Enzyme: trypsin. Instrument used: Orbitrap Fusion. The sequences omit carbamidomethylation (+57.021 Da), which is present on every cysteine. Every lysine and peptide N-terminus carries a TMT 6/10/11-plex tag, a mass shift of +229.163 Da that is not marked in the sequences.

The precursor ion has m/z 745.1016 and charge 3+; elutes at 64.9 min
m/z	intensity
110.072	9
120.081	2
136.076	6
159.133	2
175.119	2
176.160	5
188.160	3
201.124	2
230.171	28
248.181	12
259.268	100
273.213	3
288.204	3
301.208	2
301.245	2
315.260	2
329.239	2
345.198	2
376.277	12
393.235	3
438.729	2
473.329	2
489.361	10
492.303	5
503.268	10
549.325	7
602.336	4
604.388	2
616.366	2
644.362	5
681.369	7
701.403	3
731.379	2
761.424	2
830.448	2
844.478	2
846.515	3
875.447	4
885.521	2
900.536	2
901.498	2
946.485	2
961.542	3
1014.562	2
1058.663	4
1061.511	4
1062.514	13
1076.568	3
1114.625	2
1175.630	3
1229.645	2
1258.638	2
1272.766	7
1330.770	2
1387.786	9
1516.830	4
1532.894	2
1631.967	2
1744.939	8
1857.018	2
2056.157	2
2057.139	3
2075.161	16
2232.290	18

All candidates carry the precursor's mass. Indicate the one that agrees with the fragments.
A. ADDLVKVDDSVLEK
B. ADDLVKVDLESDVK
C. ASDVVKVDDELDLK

Best fit: C

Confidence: 99%
Identified fragments: 230.171 -> intact tag, 273.213 -> a1, 301.208 -> b1, 376.277 -> y1, 489.361 -> y2, 503.268 -> b3, 602.336 -> b4, 604.388 -> y3, 701.403 -> b5, 846.515 -> y5, 961.542 -> y6, 1058.663 -> b6, 1076.568 -> y7, 1175.630 -> y8, 1272.766 -> b8, 1387.786 -> b9, 1516.830 -> b10, 1532.894 -> y9, 1631.967 -> y10, 1744.939 -> b12